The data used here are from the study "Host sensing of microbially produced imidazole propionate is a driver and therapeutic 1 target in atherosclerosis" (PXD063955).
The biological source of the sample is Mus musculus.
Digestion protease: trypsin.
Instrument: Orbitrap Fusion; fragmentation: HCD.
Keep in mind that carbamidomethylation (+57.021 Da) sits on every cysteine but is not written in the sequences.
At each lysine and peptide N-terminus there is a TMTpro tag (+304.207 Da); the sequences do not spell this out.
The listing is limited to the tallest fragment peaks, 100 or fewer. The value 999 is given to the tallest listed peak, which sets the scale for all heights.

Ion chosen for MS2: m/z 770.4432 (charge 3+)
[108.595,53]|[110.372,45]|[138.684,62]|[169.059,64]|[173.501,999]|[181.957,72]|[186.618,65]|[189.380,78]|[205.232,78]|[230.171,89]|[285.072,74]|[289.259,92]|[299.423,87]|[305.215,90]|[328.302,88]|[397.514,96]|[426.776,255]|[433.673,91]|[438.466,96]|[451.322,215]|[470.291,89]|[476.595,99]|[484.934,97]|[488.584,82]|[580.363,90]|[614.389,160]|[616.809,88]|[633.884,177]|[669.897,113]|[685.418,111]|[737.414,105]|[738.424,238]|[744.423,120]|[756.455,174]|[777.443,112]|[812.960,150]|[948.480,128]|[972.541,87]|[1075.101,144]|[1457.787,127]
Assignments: 451.322 = y1 +K; 614.389 = y2 +Y; 685.418 = y3 +A; 756.455 = y4 +A; 972.541 = y6 +SE; 1457.787 = y11; 426.776 = b2^2+ +KN(deam); 470.291 = b3^2+ +S; 633.884 = b6^2+ +VVE; 777.443 = b9^2+ +ASE; 812.960 = b10^2+ +A; 305.215 = whole tag
Best candidate: KN(deam)SVVEASEAAYK
Conf.: 99%
Modified residues: deamidation on N2 | Chemical formula: C84[13C]21H172N18[15N]6O32 | Mass error: -0.8 ppm | Cleavages seen: 8 of 12 | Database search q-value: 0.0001 | From protein: 14-3-3 protein eta (Ywhah, P68510) | Protein's organism: Mus musculus | Observed mass: 2308.308 Da | Residues the ladder does not order: K1-N2, V4-E6, S8-E9